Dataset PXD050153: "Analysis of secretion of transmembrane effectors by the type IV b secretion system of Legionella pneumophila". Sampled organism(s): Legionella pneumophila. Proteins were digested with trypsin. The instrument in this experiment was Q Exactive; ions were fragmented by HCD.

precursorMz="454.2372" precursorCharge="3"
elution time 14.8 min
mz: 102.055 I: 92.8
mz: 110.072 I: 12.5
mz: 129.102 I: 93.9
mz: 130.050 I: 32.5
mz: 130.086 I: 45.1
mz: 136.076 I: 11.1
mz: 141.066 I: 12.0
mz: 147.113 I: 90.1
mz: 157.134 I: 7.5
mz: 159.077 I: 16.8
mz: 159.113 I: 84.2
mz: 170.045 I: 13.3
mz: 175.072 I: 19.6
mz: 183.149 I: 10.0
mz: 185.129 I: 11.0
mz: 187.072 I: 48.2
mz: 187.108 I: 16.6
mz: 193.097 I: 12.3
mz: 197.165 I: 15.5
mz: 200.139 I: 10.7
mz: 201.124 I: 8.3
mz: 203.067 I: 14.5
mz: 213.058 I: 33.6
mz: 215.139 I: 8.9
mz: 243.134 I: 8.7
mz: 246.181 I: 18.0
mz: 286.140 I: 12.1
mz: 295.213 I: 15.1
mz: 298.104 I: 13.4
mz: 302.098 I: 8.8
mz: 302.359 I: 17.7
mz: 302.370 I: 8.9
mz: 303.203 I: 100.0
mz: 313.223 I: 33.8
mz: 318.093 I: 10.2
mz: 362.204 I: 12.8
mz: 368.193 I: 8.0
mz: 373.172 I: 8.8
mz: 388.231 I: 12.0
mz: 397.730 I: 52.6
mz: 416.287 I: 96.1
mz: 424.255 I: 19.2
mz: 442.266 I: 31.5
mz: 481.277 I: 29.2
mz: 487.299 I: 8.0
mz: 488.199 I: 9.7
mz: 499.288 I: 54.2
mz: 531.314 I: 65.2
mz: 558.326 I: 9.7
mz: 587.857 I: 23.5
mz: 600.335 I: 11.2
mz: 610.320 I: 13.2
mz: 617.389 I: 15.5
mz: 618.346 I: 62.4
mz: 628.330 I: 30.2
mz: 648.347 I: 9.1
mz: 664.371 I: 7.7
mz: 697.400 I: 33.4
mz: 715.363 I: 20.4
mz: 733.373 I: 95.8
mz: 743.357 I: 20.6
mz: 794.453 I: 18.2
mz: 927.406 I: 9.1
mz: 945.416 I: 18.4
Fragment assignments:
102.055: imm E
129.102: y1-18
130.086: y1-17
147.113: y1
157.134: int(AL-28)
159.077: int(EG-28)
175.072: int(DS-28)
185.129: int(AL)
187.072: int(EG)
200.139: b2
203.067: int(DS)
215.139: int(LE-28)
243.134: int(LE)
246.181: y2
286.140: int(DIG)
295.213: b3-18
302.098: int(GED)
303.203: y3
313.223: b3
318.093: int(DSD)
373.172: int(SDIG)
416.287: y4
424.255: b4-18
442.266: b4
481.277: b5-18
499.288: b5
531.314: y5
600.335: y6-18
610.320: b6-18
618.346: y6
628.330: b6
715.363: y7-18
733.373: y7
743.357: b7
927.406: b9-18
945.416: b9
Candidate sequences:
#1 KALEGEDSDIGVK	0.99
Molecular formula: C57H97N15O23
Calculated mass: 1359.6882 Da
Mass error: +1.2 ppm
Explained intensity: 71%
Bonds covered: 11 of 12
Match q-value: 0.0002
Source protein: Elongation factor Tu (tuf1, Q5ZYP5)
Location: 177-189
Organism: Legionella pneumophila
Precursor neutral mass: 1359.690 Da
Termini: one end was not made by the enzyme
Stretches of unproven order: K1-A2